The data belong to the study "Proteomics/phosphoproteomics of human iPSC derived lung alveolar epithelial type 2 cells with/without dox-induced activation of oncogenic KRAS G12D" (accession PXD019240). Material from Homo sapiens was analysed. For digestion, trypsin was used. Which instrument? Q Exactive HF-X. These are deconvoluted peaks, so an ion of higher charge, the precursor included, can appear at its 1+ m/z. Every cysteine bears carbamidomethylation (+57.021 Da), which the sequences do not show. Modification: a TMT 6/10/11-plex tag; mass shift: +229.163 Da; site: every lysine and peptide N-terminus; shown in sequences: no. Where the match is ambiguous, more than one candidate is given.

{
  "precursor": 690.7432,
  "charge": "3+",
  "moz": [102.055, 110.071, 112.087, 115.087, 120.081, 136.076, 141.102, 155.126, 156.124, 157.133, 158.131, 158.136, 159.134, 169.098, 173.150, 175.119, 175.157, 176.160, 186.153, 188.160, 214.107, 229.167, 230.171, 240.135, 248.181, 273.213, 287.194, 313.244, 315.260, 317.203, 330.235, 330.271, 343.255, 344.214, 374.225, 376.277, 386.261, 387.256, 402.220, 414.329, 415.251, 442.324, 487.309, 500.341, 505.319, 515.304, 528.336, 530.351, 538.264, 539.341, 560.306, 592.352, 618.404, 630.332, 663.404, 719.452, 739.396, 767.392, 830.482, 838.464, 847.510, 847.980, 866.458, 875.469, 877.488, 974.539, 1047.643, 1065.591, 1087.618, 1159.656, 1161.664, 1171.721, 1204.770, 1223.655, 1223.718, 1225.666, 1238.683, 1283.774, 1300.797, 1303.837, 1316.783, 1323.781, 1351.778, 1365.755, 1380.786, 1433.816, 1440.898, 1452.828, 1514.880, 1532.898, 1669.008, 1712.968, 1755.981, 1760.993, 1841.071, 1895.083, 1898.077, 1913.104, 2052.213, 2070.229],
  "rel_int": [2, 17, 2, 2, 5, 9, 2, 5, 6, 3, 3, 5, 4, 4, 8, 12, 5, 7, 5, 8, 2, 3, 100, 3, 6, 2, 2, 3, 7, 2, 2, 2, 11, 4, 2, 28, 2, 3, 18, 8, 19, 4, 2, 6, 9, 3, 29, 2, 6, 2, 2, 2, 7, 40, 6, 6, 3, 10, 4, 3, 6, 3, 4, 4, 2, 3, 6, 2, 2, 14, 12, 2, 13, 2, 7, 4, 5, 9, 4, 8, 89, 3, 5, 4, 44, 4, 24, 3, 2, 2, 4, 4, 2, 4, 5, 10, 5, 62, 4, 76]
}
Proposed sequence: GDIDHVKQTLEK
Estimated confidence: high
Other contenders: none in contention
Modified residues: only the fixed ones
Theoretical neutral mass: 2069.2089 Da
Intensity explained: 45%
From protein: Leucine-rich PPR motif-containing protein, mitochondrial (LRPPRC, P42704)
Protein positions: 281-292
Taxon: Homo sapiens
Observed mass: 2069.208 Da
Order not shown by the fragments: none
Annotation:
* 102.055 = imm(E)
* 110.071 = imm(H)
* 230.171 = whole tag
* 287.194 = b1
* 374.225 = a2
* 376.277 = y1
* 402.220 = b2
* 415.251 = y5-H2O 2+
* 487.309 = a3
* 505.319 = y2
* 515.304 = b3
* 618.404 = y3
* 630.332 = b4
* 719.452 = y4
* 739.396 = a5
* 767.392 = b5
* 830.482 = y5-NH3
* 838.464 = a6
* 847.510 = y5
* 847.980 = b11 2+
* 866.458 = b6
* 1204.770 = y6
* 1223.718 = b7
* 1303.837 = y7
* 1323.781 = a8
* 1351.778 = b8
* 1440.898 = y8
* 1452.828 = b9
* 1669.008 = y10
* 2070.229 = p